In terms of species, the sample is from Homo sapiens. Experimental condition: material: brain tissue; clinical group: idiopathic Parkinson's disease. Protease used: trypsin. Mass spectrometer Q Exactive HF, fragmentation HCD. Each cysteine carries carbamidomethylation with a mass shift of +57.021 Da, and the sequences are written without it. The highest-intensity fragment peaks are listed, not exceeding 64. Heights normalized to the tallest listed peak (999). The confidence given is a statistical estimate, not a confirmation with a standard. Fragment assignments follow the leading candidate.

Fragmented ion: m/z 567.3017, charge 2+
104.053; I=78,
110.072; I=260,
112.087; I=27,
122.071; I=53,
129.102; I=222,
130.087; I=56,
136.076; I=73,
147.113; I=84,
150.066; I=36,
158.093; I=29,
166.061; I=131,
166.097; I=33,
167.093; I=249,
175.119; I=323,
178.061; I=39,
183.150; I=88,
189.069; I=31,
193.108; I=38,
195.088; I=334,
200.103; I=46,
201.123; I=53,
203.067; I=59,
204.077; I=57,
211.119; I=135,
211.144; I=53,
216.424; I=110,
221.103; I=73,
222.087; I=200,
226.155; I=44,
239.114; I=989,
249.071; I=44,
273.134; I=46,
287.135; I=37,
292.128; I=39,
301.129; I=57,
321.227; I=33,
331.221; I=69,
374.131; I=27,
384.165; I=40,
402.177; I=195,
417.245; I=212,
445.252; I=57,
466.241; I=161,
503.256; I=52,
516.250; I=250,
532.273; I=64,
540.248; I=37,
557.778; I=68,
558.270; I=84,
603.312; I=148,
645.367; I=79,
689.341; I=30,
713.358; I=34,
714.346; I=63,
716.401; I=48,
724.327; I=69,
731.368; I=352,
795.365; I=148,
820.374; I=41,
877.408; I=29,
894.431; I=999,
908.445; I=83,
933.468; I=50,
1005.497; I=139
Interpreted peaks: 147.113 y(1)+; 724.327 y(8)+; 795.365 y(9)+; 908.445 y(10)+; 1005.497 y(11)+; 503.256 y(11)++; 226.155 b(2)+; 129.102 y(1)-H2O+; 130.087 y(1)-NH3+; 321.227 b(3)-H2O+
Match: KPIAGGGGFSDK (90%)
Modified residues: none
Formula: C50H80N14O16
Monoisotopic mass: 1132.5877 Da
Intensity explained: 12%
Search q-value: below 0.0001
Protein: CD99 antigen-like protein 2 (CD99L2, Q8TCZ2)
Position in protein: 137-148
Neutral mass: 1132.589 Da
Order not fixed by the main ion series: G5-D11
Looks chimeric with: THYQADIER [z=2] - 175.119 y(1)+; 239.114 b(2)+; 402.177 b(3)+; 417.245 y(3)+; 532.273 y(4)+; 603.312 y(5)+; 731.368 y(6)+; 894.431 y(7)+